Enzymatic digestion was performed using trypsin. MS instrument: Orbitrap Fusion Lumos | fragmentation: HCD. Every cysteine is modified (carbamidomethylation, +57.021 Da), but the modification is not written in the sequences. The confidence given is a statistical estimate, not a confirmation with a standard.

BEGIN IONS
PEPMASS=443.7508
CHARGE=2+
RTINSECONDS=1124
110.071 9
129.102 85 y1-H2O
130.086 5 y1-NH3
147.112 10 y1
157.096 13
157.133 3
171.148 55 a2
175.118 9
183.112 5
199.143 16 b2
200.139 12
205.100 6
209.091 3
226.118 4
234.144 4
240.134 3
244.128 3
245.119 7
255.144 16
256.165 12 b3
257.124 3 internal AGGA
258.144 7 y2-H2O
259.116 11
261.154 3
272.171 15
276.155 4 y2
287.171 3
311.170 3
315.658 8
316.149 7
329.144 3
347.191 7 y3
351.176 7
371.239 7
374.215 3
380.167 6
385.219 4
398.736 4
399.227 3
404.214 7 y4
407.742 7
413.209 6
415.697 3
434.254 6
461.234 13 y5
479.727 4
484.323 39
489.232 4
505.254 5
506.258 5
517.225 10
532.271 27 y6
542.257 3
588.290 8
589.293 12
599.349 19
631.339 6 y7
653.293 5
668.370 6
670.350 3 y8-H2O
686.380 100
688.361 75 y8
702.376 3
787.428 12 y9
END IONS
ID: VVGVAGGAEK [99%]
Molecular formula: C38H67N11O13; Monoisotopic mass: 885.4920 Da; Intensity explained: 45%; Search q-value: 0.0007; Observed mass: 885.487 Da; Order not shown by the fragments: none